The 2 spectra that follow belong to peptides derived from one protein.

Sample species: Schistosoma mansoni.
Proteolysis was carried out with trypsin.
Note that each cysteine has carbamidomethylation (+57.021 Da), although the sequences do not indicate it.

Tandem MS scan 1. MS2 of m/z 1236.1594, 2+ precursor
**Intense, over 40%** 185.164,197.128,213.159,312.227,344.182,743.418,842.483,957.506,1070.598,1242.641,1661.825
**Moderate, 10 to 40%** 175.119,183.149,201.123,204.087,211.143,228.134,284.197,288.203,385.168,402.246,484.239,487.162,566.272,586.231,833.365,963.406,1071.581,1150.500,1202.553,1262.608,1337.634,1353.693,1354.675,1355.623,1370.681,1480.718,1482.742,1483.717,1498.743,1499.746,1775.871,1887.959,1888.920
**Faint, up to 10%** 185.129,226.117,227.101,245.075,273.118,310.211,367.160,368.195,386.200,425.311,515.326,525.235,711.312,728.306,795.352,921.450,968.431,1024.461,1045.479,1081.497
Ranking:
1. VIVIASNLYQQGDIDVNNLNLR (very high)
Assigned peaks:
175.12  y1
185.13  IA internal
185.16  a2
213.16  b2
228.13  NL internal
273.12  ASN internal
284.20  VIA internal
288.20  y2
312.23  b3
386.20  IASN internal
402.25  y3
425.31  b4
515.33  y4
743.42  y6
842.48  y7
957.51  y8
1070.60  y9
1242.64  y11
1353.69  y12-17
1370.68  y12
1498.74  y13
1499.75  y13 isotope
1661.83  y14
1888.92  y16

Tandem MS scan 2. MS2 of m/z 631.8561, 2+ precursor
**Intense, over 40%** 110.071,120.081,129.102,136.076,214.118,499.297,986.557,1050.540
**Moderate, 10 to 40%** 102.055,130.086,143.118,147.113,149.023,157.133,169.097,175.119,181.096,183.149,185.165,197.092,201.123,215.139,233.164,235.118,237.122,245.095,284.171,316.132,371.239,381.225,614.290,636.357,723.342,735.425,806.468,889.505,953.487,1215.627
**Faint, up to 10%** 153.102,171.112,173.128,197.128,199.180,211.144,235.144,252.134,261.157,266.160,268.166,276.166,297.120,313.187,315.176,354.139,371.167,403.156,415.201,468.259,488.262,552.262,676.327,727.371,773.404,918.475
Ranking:
1. VIPM[Oxidation]AVHPGAVR (very high)
Assigned peaks:
110.07  imm(H)
175.12  y1
185.17  a2
316.13  PM[Oxidation]A internal
415.20  PM[Oxidation]AV internal
499.30  y5
552.26  PM[Oxidation]AVH internal
636.36  y6
735.43  y7
806.47  y8
918.48  b9
953.49  y9
986.56  y10-64
1050.54  y10

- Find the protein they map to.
  Short chain dehydrogenase,putative (A0A3Q0KIE2).

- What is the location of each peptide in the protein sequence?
  VIVIASNLYQQGDIDVNNLNLR (174-195), VIPMAVHPGAVR (228-239).

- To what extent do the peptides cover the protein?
  Of 322 residues, they cover 34 (11%).